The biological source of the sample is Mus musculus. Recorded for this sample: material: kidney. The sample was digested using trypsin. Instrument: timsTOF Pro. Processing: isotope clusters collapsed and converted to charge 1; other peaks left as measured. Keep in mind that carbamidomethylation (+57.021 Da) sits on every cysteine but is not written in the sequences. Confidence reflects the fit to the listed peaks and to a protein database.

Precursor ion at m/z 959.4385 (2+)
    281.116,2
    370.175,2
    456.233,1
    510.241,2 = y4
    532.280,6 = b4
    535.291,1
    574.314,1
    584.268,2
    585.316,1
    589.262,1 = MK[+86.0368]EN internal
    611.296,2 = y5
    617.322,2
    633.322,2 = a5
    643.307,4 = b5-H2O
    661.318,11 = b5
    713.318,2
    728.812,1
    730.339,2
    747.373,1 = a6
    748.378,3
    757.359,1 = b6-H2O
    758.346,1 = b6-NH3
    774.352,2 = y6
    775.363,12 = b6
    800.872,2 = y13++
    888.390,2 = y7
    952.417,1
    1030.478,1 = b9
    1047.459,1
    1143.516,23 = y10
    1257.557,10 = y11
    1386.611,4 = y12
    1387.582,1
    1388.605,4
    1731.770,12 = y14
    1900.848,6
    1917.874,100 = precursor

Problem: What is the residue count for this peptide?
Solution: 16 amino acid residues.

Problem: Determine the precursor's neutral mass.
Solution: Using (m/z − 1.00728) × 2, the mass is 1916.862 Da.

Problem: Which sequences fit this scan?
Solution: SVMK[+86.0368]ENPSANYTTMMK
Certainty: high

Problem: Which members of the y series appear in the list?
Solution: y4, y5, y6, y7, y10, y11, y12, y13 and y14.